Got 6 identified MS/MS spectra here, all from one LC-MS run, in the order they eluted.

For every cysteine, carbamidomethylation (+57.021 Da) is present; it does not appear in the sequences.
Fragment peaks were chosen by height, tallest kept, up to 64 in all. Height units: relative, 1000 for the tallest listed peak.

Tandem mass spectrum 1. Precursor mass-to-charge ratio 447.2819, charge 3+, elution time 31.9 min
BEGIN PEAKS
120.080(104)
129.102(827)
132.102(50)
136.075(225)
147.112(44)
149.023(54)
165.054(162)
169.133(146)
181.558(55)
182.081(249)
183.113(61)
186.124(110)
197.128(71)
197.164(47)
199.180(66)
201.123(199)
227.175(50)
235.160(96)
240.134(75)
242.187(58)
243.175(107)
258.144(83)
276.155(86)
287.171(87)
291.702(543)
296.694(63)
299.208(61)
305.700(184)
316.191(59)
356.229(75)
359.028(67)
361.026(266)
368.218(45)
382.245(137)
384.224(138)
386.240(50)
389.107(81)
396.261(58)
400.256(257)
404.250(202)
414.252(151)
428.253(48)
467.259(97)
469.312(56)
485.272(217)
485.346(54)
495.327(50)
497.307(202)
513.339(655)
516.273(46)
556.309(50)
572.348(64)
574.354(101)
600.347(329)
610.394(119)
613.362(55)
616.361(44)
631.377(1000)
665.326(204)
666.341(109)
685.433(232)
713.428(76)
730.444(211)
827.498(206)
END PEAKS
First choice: TGKILPVGGIKEK
Confidence: near certain, 99%
Backbone bonds with an ion: 9 of 12
Assigned peaks:
129.102  y1-H2O+
147.112  y1+
258.144  y2-H2O+
276.155  y2+
287.171  b3+
296.694  b6-H2O++
299.208  internal GKI
305.700  b6++
316.191  y6++
356.229  internal GGIK
382.245  b4-H2O+
386.240  y3-H2O+
400.256  b4+
404.250  y3+
414.252  y8++
428.253  internal GIKE
485.346  a5+
495.327  b5-H2O+
513.339  b5+
574.354  y5+
610.394  b6+
613.362  y6-H2O+
631.377  y6+
730.444  y7+
827.498  y8+

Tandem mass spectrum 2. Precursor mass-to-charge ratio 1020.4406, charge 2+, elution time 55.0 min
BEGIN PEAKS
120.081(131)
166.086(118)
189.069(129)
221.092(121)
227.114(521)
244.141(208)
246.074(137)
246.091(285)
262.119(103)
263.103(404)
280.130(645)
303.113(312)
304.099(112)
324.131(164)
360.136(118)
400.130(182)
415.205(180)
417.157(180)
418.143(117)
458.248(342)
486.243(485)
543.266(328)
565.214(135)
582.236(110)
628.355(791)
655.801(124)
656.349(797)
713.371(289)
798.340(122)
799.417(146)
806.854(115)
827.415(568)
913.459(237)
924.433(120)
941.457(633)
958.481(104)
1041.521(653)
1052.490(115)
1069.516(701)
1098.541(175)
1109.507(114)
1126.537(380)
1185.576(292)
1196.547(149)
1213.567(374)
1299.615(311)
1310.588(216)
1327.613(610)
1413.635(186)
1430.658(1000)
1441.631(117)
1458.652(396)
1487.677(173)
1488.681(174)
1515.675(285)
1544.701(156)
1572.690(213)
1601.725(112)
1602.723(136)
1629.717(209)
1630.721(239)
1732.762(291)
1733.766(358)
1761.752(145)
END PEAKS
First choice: SRGGGAGLGNNQGSNMGGGMNF
Confidence: near certain, 99%
Backbone bonds with an ion: 18 of 21
Assigned peaks:
120.081  imm(F)
166.086  y1+
189.069  internal MG
227.114  b2-NH3+
244.141  b2+
246.091  internal NM
262.119  y2-H2O+
263.103  y2-NH3+
280.130  y2+
303.113  internal NMG
360.136  internal NMGG
415.205  b5+
458.248  a6+
486.243  b6+
543.266  b7+
565.214  y6-NH3+
582.236  y6+
628.355  a8+
655.801  b15-NH3++
656.349  b8+
713.371  b9+
799.417  a10+
806.854  b19-NH3++
827.415  b10+
913.459  a11+
924.433  b11-NH3+
941.457  b11+
1041.521  a12+
1052.490  b12-NH3+
1069.516  b12+
1098.541  a13+
1109.507  b13-NH3+
1126.537  b13+
1185.576  a14+
1196.547  b14-NH3+
1213.567  b14+
1299.615  a15+
1310.588  b15-NH3+
1327.613  b15+
1430.658  a16+
1441.631  b16-NH3+
1458.652  b16+
1487.677  a17+
1488.681  a17+ 13C
1515.675  b17+
1544.701  a18+
1572.690  b18+
1601.725  a19+
1602.723  a19+ 13C
1629.717  b19+
1630.721  b19+ 13C

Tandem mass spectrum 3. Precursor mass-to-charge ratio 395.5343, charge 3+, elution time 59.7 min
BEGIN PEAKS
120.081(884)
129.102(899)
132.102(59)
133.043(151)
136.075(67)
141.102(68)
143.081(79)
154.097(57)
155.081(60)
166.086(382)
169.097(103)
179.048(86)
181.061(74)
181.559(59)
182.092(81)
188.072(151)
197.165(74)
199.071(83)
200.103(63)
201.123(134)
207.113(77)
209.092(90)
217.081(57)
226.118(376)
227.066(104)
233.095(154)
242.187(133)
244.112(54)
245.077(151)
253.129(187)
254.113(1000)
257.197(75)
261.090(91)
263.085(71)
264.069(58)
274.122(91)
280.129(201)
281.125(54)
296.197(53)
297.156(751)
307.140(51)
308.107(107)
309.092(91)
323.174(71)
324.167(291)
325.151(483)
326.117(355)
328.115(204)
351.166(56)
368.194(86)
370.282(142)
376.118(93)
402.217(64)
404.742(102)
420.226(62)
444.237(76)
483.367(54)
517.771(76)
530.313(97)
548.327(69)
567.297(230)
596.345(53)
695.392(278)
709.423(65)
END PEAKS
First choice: MEDLKKICF picked at isotope +1
Confidence: near certain, 99%
Backbone bonds with an ion: 6 of 8
Assigned peaks:
120.081  imm(F)
133.043  imm(C(cam))
166.086  y1+
233.095  a2+
261.090  b2+
308.107  y2-H2O+
326.117  y2+
370.282  internal LKK
376.118  b3+
402.217  internal KIC
404.742  y6++
483.367  internal LKKI
517.771  y8-H2O++
530.313  internal KKIC
567.297  y4+
695.392  y5+

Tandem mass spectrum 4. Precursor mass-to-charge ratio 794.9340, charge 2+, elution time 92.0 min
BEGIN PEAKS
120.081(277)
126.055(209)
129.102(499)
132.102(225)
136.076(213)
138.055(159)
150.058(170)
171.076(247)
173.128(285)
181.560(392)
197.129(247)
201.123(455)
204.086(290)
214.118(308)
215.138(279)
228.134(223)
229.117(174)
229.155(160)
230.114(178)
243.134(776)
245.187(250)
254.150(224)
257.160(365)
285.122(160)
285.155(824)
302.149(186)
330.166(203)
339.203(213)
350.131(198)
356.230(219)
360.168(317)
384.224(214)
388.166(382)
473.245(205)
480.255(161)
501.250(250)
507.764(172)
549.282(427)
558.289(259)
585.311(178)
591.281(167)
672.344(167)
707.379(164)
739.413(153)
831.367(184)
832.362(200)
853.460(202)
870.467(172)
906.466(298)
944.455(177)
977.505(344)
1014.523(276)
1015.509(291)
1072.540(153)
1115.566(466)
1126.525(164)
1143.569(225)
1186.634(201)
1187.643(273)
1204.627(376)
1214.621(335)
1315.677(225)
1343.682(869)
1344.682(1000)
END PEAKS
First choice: LSAEERISQTVEIL picked at isotope +1
Confidence: near certain, 99%
Backbone bonds with an ion: 5 of 13
Assigned peaks:
132.102  y1+
173.128  a2+
201.123  b2+
245.187  y2+
254.150  b3-H2O+
330.166  internal TVE
507.764  b9++
549.282  b10-H2O++
558.289  b10++
672.344  b12++
1014.523  b9+
1115.566  b10+
1315.677  a12+
1343.682  b12+
1344.682  b12+ 13C

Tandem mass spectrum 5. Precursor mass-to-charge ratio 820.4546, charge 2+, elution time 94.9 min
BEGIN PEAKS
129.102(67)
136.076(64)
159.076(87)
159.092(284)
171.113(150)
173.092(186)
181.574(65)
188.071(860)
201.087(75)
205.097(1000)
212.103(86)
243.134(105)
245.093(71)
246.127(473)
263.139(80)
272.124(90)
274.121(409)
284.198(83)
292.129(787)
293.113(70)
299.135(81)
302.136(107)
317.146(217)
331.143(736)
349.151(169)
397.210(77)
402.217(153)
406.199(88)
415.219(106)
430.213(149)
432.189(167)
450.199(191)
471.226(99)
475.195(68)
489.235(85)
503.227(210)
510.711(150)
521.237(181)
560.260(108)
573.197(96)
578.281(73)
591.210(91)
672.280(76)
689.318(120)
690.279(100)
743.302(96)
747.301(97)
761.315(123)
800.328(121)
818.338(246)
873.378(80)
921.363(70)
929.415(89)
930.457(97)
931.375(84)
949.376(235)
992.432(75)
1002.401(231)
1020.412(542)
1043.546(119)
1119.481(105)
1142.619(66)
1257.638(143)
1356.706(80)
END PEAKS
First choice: VAIVDVIDQNRALVD
Confidence: very likely, 85%
Runners-up: something unlisted [long shot, 15%]
Backbone bonds with an ion: 6 of 14
Assigned peaks:
171.113  b2+
284.198  b3+
930.457  y8+
1043.546  y9+
1142.619  y10+
1257.638  y11+
1356.706  y12+

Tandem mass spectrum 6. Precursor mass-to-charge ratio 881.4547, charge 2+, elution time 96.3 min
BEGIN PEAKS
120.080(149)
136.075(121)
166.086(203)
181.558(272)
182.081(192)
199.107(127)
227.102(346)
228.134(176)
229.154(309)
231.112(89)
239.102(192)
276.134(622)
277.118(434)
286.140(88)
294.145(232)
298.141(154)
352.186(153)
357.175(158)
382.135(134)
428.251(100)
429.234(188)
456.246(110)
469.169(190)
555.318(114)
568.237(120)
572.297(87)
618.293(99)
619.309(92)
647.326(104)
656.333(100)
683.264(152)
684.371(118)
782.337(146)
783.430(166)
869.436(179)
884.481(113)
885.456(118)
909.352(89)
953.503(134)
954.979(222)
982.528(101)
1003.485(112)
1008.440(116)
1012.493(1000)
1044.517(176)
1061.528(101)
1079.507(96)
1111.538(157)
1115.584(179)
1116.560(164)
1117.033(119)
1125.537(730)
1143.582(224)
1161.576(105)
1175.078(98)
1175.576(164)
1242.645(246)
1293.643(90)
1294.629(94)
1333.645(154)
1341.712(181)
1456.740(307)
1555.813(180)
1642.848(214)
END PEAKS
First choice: LGDAVEQGVINNTVLGY
Confidence: very likely, 90%
Backbone bonds with an ion: 8 of 16
Assigned peaks:
136.075  imm(Y)
182.081  y1+
239.102  y2+
286.140  b3+
352.186  y3+
357.175  b4+
428.251  a5+
456.246  b5+
869.436  b9+
982.528  b10+
1293.643  b13-H2O+
1294.629  b13-NH3+

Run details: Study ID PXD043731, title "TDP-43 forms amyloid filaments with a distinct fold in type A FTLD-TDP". The sample analysed here came from Homo sapiens. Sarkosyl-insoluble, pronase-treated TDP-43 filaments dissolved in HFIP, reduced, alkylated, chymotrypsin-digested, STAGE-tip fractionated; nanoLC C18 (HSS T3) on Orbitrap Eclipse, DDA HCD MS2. The enzyme used for digestion was chymotrypsin. Acquired on Orbitrap Eclipse with HCD.